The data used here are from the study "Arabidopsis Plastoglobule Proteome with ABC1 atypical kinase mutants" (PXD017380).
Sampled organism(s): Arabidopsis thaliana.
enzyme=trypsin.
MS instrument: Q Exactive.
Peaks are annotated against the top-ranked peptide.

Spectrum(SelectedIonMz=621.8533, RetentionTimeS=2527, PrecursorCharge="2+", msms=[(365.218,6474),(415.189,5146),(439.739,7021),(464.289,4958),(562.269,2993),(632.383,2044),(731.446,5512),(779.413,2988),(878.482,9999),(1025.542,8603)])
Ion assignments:
ion	m/z
b4	365.218
y8++	439.739
b9	878.482
b10	1025.542
Leading candidate: LPGPNQLASFAK (long shot)